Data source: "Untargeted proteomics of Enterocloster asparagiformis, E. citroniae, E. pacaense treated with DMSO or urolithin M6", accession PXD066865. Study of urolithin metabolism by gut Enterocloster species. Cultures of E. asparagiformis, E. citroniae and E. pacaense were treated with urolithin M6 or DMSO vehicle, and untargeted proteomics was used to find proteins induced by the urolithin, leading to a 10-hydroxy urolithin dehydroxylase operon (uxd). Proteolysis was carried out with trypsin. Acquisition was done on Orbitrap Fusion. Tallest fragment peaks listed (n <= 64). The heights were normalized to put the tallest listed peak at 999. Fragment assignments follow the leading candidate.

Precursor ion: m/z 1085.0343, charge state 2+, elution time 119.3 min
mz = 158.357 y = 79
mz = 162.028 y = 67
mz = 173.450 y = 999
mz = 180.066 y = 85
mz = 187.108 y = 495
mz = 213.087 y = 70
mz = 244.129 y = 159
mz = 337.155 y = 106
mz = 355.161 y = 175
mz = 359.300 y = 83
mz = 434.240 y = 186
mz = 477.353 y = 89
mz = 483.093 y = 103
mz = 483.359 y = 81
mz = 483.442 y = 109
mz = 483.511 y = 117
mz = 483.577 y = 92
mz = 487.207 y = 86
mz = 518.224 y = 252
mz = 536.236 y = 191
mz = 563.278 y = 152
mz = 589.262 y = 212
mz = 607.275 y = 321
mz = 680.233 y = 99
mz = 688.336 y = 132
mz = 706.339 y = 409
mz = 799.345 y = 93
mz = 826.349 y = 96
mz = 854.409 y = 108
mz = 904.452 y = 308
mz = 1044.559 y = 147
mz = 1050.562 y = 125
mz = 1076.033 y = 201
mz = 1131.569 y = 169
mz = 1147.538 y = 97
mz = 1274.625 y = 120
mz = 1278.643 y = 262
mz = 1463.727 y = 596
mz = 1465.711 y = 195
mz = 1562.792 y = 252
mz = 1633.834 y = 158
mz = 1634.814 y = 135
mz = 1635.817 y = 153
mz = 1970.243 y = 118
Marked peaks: y12 1463.727; b6 706.339; b5 607.275; y7 904.452; y10 1278.643; b4-H2O 518.224; y13 1562.792; b5-H2O 589.262; precursor-H2O^2 1076.033; b4 536.236; y3 434.240; b3-H2O 355.161; y9 1131.569; internal GK(cm) 244.129; y14 1633.834; y4 563.278; b6-H2O 688.336
Sequence: EGK(cm)YAVGQFNINNLEWTK
Conf.: 40%
Not ruled out: none found